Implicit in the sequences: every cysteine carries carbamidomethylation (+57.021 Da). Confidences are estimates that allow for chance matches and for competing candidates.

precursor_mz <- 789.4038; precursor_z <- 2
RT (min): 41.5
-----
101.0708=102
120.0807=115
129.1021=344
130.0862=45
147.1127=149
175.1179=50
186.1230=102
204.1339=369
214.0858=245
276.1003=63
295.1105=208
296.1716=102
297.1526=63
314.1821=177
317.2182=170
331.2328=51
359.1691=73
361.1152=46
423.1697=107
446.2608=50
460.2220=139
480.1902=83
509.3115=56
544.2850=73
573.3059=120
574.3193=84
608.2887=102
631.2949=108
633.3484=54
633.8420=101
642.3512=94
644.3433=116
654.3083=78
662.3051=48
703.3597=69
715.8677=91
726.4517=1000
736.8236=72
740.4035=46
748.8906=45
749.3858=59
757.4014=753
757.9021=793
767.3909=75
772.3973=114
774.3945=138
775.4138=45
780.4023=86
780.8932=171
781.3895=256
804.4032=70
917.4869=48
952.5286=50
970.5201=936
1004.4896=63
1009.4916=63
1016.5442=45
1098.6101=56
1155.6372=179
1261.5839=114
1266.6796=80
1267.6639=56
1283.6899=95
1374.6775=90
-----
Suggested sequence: FM(+15.99)QGKPVAEQEIGK
Confidence: very high, 99%
Modifications: oxidation on M2 | Error: +0.7 ppm | Precursor neutral mass: 1576.793 Da
Marked peaks: 101.0708 = imm Q; 120.0807 = imm F; 129.1021 = y(1)-18; 130.0862 = y(1)-17; 147.1127 = y(1); 186.1230 = y(2)-18; 204.1339 = y(2); 276.1003 = internal M(+15.99)Q; 295.1105 = b(2); 314.1821 = internal QGK; 317.2182 = y(3); 359.1691 = b(3)-64; 423.1697 = b(3); 446.2608 = y(4); 480.1902 = b(4); 544.2850 = b(5)-64; 574.3193 = y(5); 608.2887 = b(5); 631.2949 = b(11)(2+); 633.3484 = y(12)-18(2+); 633.8420 = y(12)-17(2+); 642.3512 = y(12)(2+); 654.3083 = internal PVAEQE; 703.3597 = y(6); 715.8677 = y(13)(2+); 740.4035 = b(7)-64; 757.4014 = prec-64(2+); 757.9021 = prec-64(2+) iso1; 774.3945 = y(7); 780.4023 = prec-18(2+); 780.8932 = prec-17(2+); 781.3895 = prec-17(2+) iso1; 804.4032 = b(7); 970.5201 = y(9); 1004.4896 = b(9); 1098.6101 = y(10); 1155.6372 = y(11); 1261.5839 = b(11); 1283.6899 = y(12); 1374.6775 = b(12)

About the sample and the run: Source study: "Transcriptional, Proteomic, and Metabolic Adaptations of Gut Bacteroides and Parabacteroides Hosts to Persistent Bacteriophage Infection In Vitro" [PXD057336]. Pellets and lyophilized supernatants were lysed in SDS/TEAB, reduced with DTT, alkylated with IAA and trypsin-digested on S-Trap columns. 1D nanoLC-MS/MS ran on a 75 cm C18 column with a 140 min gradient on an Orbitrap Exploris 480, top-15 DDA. Enzyme: trypsin. The fragmentation method was HCD, and the measurements were made on Orbitrap Exploris 480.